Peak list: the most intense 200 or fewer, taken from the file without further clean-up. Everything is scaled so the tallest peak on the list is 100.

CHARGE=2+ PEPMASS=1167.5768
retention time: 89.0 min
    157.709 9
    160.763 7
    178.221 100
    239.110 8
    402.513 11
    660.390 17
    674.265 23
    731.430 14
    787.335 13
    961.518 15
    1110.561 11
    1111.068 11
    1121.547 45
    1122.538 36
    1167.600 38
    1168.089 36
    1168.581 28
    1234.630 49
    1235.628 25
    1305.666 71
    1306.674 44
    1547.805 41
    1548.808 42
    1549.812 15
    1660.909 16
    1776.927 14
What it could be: {"DDLSGADIK[GG]AIC[Carbamidomethyl]TEAGLMALR": "90%"}
Modified residues: a diglycine remnant of ubiquitin on K9 and carbamidomethylation on C12
Molecular formula: C96H164N28O35S2
Monoisotopic mass: 2333.1355 Da
Precursor error: +1.5 ppm
Backbone bonds with an ion: 8 of 20
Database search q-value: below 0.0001
Protein match: 26S proteasome regulatory subunit 4 (PSMC1, P62191)
Taxon: Homo sapiens
Observed mass: 2333.139 Da
Assignments:
mz,ion
660.390,y6
674.265,b7
731.430,y7
961.518,y9
1121.547,y10
1234.630,y11
1235.628,y11 isotope
1305.666,y12
1306.674,y12 isotope
1547.805,y13
1548.808,y13 isotope
1549.812,y13 2nd isotope
1660.909,y14

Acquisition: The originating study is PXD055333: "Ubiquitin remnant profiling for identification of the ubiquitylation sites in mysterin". The specimen is from Homo sapiens. For digestion, trypsin was used. Spectra from Orbitrap Fusion Lumos, fragmentation method HCD.